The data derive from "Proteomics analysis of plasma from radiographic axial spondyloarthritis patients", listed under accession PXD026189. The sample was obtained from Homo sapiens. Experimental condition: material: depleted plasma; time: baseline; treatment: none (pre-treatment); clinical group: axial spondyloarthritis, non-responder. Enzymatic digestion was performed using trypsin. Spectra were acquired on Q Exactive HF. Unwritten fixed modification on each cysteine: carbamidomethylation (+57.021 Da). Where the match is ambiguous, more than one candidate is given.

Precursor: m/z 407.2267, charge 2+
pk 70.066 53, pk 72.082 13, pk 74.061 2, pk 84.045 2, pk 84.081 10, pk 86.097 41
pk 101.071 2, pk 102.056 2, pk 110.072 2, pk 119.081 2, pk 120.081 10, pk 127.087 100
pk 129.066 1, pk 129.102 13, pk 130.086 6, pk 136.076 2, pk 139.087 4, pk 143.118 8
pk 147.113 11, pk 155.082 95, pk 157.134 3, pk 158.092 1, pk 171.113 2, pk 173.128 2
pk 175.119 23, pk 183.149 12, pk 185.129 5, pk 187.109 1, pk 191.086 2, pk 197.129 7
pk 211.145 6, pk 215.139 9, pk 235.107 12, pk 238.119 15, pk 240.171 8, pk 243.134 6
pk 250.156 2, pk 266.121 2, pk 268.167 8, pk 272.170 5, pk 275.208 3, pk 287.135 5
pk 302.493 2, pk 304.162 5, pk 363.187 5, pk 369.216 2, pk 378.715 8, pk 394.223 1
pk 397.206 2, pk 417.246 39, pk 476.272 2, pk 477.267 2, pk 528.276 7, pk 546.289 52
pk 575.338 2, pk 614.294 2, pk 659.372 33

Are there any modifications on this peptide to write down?
Yes, it has deamidation on Q4.

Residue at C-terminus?
R, that is, arginine.

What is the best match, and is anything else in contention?
GPLQ(deam)LER - 0.99

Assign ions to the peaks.
175.119,y1 +R
304.162,y2 +E
417.246,y3 +L
546.289,y4 +Q(deam)
659.372,y5 +L
378.715,y6 2+ +P
155.082,b2 +GP
268.167,b3 +L
397.206,b4 +Q(deam)
158.092,y1-NH3
287.135,y2-NH3
528.276,y4-H2O
250.156,b3-H2O
127.087,a2
240.171,a3
369.216,a4
183.149,internal PL-CO
211.145,internal PL
215.139,internal LQ(deam)-CO
243.134,internal LQ(deam)
70.066,P immonium
84.045,E-H2O immonium
86.097,L/I immonium
102.056,E immonium